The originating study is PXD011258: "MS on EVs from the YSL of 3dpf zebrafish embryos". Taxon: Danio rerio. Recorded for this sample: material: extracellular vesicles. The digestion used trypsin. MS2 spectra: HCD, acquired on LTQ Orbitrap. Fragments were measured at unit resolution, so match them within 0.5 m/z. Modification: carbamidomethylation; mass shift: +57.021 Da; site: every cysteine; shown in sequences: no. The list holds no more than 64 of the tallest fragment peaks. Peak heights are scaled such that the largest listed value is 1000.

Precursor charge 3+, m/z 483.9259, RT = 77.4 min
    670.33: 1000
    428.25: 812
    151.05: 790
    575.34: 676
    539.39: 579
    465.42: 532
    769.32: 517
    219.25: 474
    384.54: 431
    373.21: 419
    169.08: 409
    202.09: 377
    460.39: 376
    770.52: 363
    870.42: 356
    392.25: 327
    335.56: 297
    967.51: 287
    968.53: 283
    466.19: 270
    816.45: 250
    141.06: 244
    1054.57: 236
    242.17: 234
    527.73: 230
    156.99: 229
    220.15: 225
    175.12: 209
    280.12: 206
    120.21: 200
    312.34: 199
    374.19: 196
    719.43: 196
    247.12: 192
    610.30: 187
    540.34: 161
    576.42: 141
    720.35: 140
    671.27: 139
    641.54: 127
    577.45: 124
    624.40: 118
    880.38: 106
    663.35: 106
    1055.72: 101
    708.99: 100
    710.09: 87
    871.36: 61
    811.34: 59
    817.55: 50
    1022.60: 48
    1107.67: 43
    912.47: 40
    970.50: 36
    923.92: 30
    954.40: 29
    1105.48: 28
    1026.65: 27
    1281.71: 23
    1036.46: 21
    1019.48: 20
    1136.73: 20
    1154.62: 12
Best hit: APAGVSPTVMNLHR
Confidence in the match: 99%
Modified residues: none; Elemental formula: C62H104N20O18S; Monoisotopic mass: 1448.7558 Da; Precursor error: +0.0 ppm; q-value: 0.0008; Termini: one end was not made by the enzyme
Ion assignments:
- 141.06: a2
- 151.05: b2-H2O
- 169.08: b2
- 175.12: y1
- 242.17: b6^2
- 280.12: b4-NH3
- 312.34: y2
- 428.25: y12^3
- 460.39: y13^3
- 527.73: y9^2
- 539.39: y4
- 540.34: y4 iso1
- 641.54: y12^2
- 663.35: b8-H2O
- 670.33: y5
- 671.27: y5 iso1
- 769.32: y6
- 870.42: y7
- 871.36: y7 iso1
- 967.51: y8
- 1036.46: y9-H2O
- 1054.57: y9
- 1055.72: y9 iso1
- 1281.71: y12